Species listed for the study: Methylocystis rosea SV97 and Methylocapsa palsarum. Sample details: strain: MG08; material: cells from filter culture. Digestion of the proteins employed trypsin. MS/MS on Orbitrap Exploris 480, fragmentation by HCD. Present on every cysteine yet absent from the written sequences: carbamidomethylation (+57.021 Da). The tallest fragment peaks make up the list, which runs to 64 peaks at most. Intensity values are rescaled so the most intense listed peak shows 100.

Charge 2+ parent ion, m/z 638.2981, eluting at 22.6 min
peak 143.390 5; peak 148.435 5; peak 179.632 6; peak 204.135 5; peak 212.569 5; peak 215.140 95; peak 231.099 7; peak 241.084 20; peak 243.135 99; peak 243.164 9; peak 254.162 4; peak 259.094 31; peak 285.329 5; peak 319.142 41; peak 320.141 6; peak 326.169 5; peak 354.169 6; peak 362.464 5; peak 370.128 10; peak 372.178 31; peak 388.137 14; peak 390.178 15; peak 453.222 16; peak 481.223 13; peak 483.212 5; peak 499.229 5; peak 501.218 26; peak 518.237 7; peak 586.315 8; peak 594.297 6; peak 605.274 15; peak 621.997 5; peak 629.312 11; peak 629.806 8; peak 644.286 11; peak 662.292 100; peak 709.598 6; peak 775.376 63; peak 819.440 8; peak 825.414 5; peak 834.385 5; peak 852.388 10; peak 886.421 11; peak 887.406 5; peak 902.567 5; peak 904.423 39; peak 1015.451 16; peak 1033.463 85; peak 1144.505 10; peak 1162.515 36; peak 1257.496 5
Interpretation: IEEELGSQAHY - 99%
PTMs: none | Monoisotopic mass: 1274.5779 Da | Precursor mass error: +2.9 ppm | Share of listed intensity explained: 81% | Backbone bonds with an ion: 9 of 10 | Source protein: Enolase (eno, A0A1I3YA65) | Location: 407-417 | Taxon: Methylocapsa palsarum | Precursor neutral mass: 1274.582 Da | Stretches of unproven order: H10-Y11
Assigned peaks: 319.142 = y2; 390.178 = y3; 518.237 = y4; 605.274 = y5; 662.292 = y6; 775.376 = y7; 904.423 = y8; 1033.463 = y9; 1162.515 = y10; 243.135 = b2; 372.178 = b3; 501.218 = b4; 886.421 = b8; 644.286 = y6-H2O; 1015.451 = y9-H2O; 1144.505 = y10-H2O; 354.169 = b3-H2O; 483.212 = b4-H2O; 215.140 = a2; 231.099 = internal EE-CO; 241.084 = internal EE-H2O; 259.094 = internal EE; 370.128 = internal EEE-H2O; 388.137 = internal EEE